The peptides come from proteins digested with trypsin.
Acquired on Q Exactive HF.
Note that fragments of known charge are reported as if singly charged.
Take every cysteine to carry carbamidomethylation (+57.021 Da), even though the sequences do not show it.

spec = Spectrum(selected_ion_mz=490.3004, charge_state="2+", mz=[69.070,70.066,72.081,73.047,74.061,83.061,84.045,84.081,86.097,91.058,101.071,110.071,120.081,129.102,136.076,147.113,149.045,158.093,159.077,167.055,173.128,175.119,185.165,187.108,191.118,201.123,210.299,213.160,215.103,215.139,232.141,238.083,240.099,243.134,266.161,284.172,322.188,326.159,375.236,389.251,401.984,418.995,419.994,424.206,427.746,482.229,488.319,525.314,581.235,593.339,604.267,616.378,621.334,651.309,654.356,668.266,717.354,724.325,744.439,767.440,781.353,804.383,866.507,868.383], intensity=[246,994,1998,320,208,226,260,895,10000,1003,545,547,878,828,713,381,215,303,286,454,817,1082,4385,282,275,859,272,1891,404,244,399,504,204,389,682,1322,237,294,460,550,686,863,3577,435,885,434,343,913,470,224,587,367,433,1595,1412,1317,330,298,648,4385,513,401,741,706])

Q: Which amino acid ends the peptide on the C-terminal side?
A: Lysine, i.e. K.

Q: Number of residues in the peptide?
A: 8 amino acid residues.

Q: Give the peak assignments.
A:
- y1, 147.11
- y2, 284.17
- y4, 525.31
- y5, 654.36
- y6, 767.44
- y7, 866.51
- b2, 213.16
- y1-H2O, 129.10
- y2-H2O, 266.16
- a2, 185.17
- int. LE-CO, 215.14
- int. LE, 243.13
- V immonium, 72.08
- E-H2O immonium, 84.05
- K-NH3 immonium, 84.08
- L/I immonium, 86.10
- Q immonium, 101.07
- H immonium, 110.07

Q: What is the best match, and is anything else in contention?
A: IVLELQHK - confident